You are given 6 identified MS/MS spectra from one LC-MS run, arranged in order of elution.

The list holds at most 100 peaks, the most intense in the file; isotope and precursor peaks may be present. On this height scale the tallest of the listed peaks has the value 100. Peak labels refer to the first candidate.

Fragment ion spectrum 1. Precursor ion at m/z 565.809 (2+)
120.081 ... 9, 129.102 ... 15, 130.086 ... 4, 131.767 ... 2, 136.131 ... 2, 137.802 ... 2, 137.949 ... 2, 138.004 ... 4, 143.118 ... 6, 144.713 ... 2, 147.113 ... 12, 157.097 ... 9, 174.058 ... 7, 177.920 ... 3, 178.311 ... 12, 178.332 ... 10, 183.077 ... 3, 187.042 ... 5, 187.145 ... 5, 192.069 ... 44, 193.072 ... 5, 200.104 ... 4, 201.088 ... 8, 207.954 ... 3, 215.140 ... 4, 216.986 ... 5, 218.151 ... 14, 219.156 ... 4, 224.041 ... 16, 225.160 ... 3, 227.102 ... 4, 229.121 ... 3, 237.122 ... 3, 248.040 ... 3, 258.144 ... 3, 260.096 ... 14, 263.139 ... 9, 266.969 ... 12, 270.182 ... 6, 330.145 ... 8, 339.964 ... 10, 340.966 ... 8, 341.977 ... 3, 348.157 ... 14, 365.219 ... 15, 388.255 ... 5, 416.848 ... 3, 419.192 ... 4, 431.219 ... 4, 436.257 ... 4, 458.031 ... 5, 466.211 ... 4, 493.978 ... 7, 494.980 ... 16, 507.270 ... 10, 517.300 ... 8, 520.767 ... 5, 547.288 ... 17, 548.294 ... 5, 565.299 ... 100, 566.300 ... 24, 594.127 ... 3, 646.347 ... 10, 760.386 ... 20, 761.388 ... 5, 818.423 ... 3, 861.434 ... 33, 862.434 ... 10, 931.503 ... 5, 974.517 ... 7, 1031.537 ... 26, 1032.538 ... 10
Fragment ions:
ion	m/z
y(7)	861.43
y(9)	1031.54
y(6)	760.39
a(2)	129.10
y(1)	147.11
y(7) M+1	862.43
y(9) M+1	1032.54
y(5)	646.35
y(9)-H2O++	507.27
b(2)	157.10
y(4)	517.30
y(8)	974.52
b(3)	270.18
y(6) M+1	761.39
y(3)	388.26
y(1)-NH3	130.09
y(7)++	431.22
y(2)-NH3	258.14
Sequence: VGLTNEELQK (firm)
Mods: none
Bond coverage: 8 of 9
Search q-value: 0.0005
Observed mass: 1129.603 Da

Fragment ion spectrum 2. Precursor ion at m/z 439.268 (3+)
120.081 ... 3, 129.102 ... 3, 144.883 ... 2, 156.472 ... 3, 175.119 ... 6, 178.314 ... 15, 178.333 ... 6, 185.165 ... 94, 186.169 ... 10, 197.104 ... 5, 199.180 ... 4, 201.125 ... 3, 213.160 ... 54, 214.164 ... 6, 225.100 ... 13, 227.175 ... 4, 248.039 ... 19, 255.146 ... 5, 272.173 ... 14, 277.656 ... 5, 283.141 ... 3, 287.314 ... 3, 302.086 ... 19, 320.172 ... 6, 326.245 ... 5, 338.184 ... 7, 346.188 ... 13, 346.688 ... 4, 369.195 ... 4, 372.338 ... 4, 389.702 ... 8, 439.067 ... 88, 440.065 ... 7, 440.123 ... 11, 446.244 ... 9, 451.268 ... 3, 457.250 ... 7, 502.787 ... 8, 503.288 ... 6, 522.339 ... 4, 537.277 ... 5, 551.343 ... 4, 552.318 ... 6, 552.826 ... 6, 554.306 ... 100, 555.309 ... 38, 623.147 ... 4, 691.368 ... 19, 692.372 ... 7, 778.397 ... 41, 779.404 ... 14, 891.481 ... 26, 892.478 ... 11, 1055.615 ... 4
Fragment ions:
ion	m/z
y(5)	554.31
a(2)	185.17
b(2)	213.16
y(7)	778.40
y(5) M+1	555.31
y(8)	891.48
y(6)	691.37
y(7) M+1	779.40
y(2)	272.17
y(6)++	346.19
internal SH	225.10
y(8) M+1	892.48
a(2) M+1	186.17
y(8)++	446.24
y(7)++	389.70
y(9)++	502.79
internal LSH	338.18
y(4)	457.25
y(6) M+1	692.37
internal LSH-H2O	320.17
y(1)	175.12
y(9)++ M+1	503.29
y(10)++	552.32
b(2) M+1	214.16
y(5)++	277.66
y(5)-NH3	537.28
internal SH-CO	197.10
y(2)-NH3	255.15
internal IVL	326.25
y(6)++ M+1	346.69
internal LL-CO	199.18
internal LL	227.18
internal LLSH	451.27
internal LS	201.13
internal PAN	283.14
Sequence: VIVLLSHPANPR (firm)
Mods: none
Bond coverage: 9 of 11
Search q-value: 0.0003
Observed mass: 1314.782 Da

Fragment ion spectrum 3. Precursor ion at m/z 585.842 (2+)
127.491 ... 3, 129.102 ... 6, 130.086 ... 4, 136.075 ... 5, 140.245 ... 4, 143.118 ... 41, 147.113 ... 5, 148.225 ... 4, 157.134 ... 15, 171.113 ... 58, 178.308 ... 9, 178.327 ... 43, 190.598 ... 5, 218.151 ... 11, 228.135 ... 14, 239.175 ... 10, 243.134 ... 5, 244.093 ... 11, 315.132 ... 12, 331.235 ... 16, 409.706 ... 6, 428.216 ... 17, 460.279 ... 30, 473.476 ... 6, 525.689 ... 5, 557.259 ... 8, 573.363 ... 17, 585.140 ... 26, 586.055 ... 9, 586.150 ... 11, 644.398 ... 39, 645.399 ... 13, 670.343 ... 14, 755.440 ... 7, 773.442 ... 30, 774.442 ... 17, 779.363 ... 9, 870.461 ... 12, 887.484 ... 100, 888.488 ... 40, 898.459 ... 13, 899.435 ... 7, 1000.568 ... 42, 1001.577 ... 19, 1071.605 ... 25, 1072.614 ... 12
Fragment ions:
ion	m/z
y(8)	887.48
b(2)	171.11
y(9)	1000.57
a(2)	143.12
y(8) M+1	888.49
y(6)	644.40
y(4)	460.28
y(7)	773.44
y(10)	1071.61
y(9) M+1	1001.58
y(5)	573.36
internal AINE	428.22
y(7) M+1	774.44
y(3)	331.24
internal IN	228.14
y(6) M+1	645.40
internal NEA	315.13
y(8)-NH3	870.46
y(10) M+1	1072.61
internal NE	244.09
y(2)	218.15
y(1)-H2O	129.10
internal IE	243.13
y(1)	147.11
y(1)-NH3	130.09
Sequence: VAINEAIELAK (firm)
Mods: none
Bond coverage: 10 of 10
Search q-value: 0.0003
Observed mass: 1169.669 Da

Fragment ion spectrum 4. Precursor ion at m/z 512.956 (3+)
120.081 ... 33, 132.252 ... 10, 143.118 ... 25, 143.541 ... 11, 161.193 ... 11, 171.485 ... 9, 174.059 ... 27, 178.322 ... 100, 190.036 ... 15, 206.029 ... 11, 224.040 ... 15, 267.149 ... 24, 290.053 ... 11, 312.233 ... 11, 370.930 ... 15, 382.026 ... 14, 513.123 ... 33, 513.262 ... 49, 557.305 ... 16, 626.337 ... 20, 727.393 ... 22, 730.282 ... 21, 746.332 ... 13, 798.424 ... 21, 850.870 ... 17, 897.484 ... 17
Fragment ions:
ion	m/z
a(2)	143.12
y(7)	727.39
y(8)	798.42
y(6)	626.34
y(9)	897.48
Sequence: GLQELVVATGGSLHR (good)
Mods: none
Bond coverage: 4 of 14
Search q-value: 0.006
Observed mass: 1535.846 Da

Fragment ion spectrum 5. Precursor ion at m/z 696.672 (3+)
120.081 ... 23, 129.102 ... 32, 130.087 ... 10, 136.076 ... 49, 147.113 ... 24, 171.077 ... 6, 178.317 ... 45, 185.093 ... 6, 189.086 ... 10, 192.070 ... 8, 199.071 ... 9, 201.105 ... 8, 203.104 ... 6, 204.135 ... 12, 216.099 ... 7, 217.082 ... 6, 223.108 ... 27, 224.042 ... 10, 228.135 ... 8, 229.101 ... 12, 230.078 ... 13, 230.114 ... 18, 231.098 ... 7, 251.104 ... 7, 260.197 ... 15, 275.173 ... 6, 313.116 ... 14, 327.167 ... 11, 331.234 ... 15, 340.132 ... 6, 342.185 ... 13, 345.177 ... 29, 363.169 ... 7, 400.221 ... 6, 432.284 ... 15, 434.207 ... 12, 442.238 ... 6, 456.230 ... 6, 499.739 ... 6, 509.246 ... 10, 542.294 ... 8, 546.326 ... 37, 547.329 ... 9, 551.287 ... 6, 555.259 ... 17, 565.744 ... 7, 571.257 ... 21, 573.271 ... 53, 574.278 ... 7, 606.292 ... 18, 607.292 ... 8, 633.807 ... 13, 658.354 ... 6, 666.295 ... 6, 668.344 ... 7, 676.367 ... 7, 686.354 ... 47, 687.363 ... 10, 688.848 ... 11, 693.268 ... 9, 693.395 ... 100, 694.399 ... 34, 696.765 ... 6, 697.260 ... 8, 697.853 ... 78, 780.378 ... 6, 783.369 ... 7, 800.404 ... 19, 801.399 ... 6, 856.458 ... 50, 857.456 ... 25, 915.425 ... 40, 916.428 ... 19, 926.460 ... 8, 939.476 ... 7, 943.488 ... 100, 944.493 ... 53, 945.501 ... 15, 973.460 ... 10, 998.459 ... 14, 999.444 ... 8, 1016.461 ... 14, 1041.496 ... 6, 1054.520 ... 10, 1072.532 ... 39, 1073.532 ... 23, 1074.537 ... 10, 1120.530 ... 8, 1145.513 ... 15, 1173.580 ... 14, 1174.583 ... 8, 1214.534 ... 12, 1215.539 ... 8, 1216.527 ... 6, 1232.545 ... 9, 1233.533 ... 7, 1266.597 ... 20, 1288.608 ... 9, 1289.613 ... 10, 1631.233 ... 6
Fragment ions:
ion	m/z
y(6)	693.40
y(8)	943.49
b(5)	573.27
y(8) M+1	944.49
y(7)	856.46
imm Y	136.08
b(6)	686.35
b(8)	915.43
y(9)	1072.53
y(5)	546.33
y(6) M+1	694.40
y(1)-H2O	129.10
b(3)	345.18
internal SY-CO	223.11
y(7) M+1	857.46
y(1)	147.11
y(9) M+1	1073.53
imm F	120.08
internal PMLND	571.26
b(8) M+1	916.43
b(7)	800.40
b(5)-H2O	555.26
y(8) M+2	945.50
y(3)	331.23
y(2)	260.20
b(10)	1145.51
y(4)	432.28
b(9)-H2O	998.46
y(10)	1173.58
internal PML	342.19
internal ND	230.08
internal FNTA	434.21
internal PM	229.10
b(11)-H2O	1214.53
b(3)-H2O	327.17
internal SE-CO	189.09
y(9)-H2O	1054.52
y(9) M+2	1074.54
b(6) M+1	687.36
y(11) M+1	1289.61
y(1)-NH3	130.09
y(11)	1288.61
y(5) M+1	547.33
internal SE-H2O	199.07
b(11)	1232.55
b(11)-H2O M+1	1215.54
internal LN	228.14
internal PM-CO	201.11
b(9)-NH3	999.44
y(8)-NH3	926.46
y(10) M+1	1174.58
b(5) M+1	574.28
b(7)-NH3	783.37
internal SY	251.10
y(6)-NH3	676.37
internal TE	231.10
b(6)-H2O	668.34
internal FNT	363.17
internal NT	216.10
internal PMLN	456.23
b(9)-H2O++	499.74
internal TE-CO	203.10
internal NTAI	400.22
internal SE	217.08
Sequence: KSEPMLNDTESYFNTAIK (firm)
Mods: none
Bond coverage: 14 of 17
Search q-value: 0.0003
Observed mass: 2086.994 Da

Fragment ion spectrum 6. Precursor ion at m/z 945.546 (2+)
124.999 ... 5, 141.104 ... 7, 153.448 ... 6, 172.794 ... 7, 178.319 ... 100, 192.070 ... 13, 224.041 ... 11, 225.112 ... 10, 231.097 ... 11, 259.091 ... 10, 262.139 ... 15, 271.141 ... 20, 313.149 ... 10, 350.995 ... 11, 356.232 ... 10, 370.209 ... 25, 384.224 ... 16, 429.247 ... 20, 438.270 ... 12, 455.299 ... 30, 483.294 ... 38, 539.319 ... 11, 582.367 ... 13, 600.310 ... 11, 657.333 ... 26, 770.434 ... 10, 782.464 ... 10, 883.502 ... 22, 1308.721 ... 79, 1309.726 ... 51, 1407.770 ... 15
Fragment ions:
ion	m/z
y(15)	1308.72
y(15) M+1	1309.73
b(6)	483.29
a(6)	455.30
y(8)	657.33
y(10)	883.50
internal GGGV	271.14
y(5)	429.25
b(5)	384.22
b(7)	582.37
internal PGSAIL	539.32
y(7)	600.31
internal PGSA	313.15
a(5)	356.23
Sequence: VLGGGVVPGSAILIGGNPGAGK (good)
Mods: none
Bond coverage: 7 of 21
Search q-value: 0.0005
Observed mass: 1889.077 Da

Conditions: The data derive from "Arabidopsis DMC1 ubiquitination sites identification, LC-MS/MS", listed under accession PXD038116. Digestion: trypsin. Spectra from Orbitrap Fusion Lumos.